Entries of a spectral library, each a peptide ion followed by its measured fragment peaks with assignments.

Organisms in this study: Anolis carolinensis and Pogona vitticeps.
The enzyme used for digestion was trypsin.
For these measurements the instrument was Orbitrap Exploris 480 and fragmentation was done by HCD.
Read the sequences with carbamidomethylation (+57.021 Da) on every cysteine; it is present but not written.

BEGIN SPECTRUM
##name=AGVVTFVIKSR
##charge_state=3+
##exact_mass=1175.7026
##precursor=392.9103
mz	int	Ion
120.082	38	imm F
128.108	8
129.067	35	b2+
129.103	73
157.098	22
171.150	28
173.129	31
175.120	16	y1+
183.114	9
199.145	13
201.124	26
219.150	15
221.130	38
226.094	10
226.117	7
228.136	16	b3+
247.145	6
249.125	28
256.167	10	internal-GVV
262.152	13	y2+
300.191	5	internal-VVT
301.703	7	y5++
302.204	11
330.182	18	internal-VTF-H2O
348.194	12	internal-VTF
375.238	11	y6++
375.740	38
390.247	34	y3+
425.762	30	y7++
426.264	79
466.792	12
475.293	7	y8++
475.798	42
503.333	67	y4+
553.838	7
554.348	6
602.399	60	y5+
603.404	77
749.470	47	y6+
750.472	86
850.519	39	y7+
851.519	100
950.593	21
END SPECTRUM
Est. probability: 99%

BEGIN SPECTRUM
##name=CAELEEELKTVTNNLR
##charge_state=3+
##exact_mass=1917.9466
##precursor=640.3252
mz	int	Ion
113.071	17
116.017	5
120.081	12
129.103	81
133.043	53	a1+
141.066	22
175.119	13	y1+
187.055	23
197.129	8
201.088	6	internal-AE
204.081	100	a2+
206.076	8
215.049	11
215.140	15	internal-EL-CO
232.076	55	b2+
241.083	9	internal-EE-H2O
242.187	10	internal-LK
243.134	14	internal-EL
259.093	18	internal-EE
344.092	7
354.166	7	internal-ELE-H2O
361.119	44	b3+
370.125	5	internal-EEE-H2O
372.178	10	internal-ELE
388.134	10	internal-EEE
473.284	9	y8++
483.211	5
501.219	12	internal-ELEE
516.292	12	y4+
529.822	7	y9++
530.320	9	y9++ 13C
594.344	6	y10++
594.846	7	y10++ 13C
617.339	43	y5+
630.265	6
632.863	6
634.659	12
634.989	17
650.362	8
658.867	14	y11++
659.367	23
714.381	7	y12-H2O++
714.884	15
716.409	33	y6+
723.394	15
723.887	38
730.443	6
755.415	7
779.928	17	y13++
780.429	57
799.445	9	y7-H2O+
800.444	10	y7-H2O+ 13C
817.456	86	y7+
835.945	35	y14-NH3++
844.472	13
844.951	78
871.465	6
880.471	37
945.550	36	y8+
946.555	38	y8+ 13C
1058.639	10	y9+
1059.639	20
1188.679	11
1317.721	7
END SPECTRUM
Est. probability: 99%

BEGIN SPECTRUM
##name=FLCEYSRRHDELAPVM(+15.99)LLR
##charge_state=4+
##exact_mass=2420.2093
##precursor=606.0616
mz	int	Ion
110.072	4	imm H
120.081	31	imm F
127.087	3
129.103	11
136.077	4	imm Y
157.134	3
169.133	7	internal-PV-CO
175.120	9	y1+
197.130	4	internal-PV
226.085	3
226.113	3
233.166	14	a2+
261.161	3	b2+
288.204	5	y2+
340.730	7	y6-CH4SO++
372.728	19	y6++
401.289	17	y3+
484.327	24	y4-CH4SO+
498.562	7	b11+++
526.926	4
536.259	4	b12+++
543.325	3
548.325	33	y4+
548.428	3
552.742	9
559.940	4	b13+++
583.402	8
590.069	7
590.312	8
617.258	8
644.167	3
647.394	10	y5+
659.806	6
673.810	5	b10-H2O++
674.315	5	b16+++
680.446	17	y6-CH4SO+
682.814	16	b10++
692.367	3
695.321	3
699.697	20
709.321	9
714.885	3
715.377	4
721.025	16	y17+++
733.341	3
737.394	11
740.716	3
744.447	19	y6+
747.334	37	b11++
758.728	5	y18+++
759.053	8
765.873	6
770.407	2
774.396	3
789.885	8
795.883	3
803.386	4
803.877	26	b12++
825.399	32
830.412	3
830.899	5
839.397	100	b13++
923.461	8
937.457	12	b15++
END SPECTRUM
Est. probability: 99%

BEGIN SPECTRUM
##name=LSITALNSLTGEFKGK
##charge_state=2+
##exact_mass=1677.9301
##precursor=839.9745
mz	int	Ion
110.072	31
120.081	35	imm F
127.087	38
129.103	100	y1-H2O+
130.087	16	y1-NH3+
136.077	26
146.937	10
147.113	19	y1+
173.093	17
173.130	31	a2+
187.070	10
187.144	13
201.124	43	b2+
204.135	33	y2+
215.141	17
226.094	34
226.120	14
268.168	16	internal-ITA-H2O
284.160	18	internal-SIT-H2O
286.175	15	internal-ITA
296.197	34	b3-H2O+
302.173	12	internal-SIT
332.230	15	y3+
337.189	23
355.199	48
373.208	13	internal-SITA
397.249	16	b4-H2O+
415.258	17	b4+
450.279	14
468.284	47	b5-H2O+
479.299	24	y4+
486.292	21	b5+
528.030	11
536.358	10
666.368	13
675.332	14
683.872	27
687.348	13
712.282	13
731.382	15
740.910	18
755.391	13
766.422	26	y7+
767.419	40
812.439	17
824.386	16
831.425	12
831.960	25
849.442	11
879.499	24	y8+
966.536	30	y9+
967.531	44
1080.570	51	y10+
1081.572	88
1193.666	16	y11+
1194.662	88
1264.687	22	y12+
1265.700	57
1349.712	14
1365.754	23	y13+
1366.751	61
END SPECTRUM
Est. probability: 99%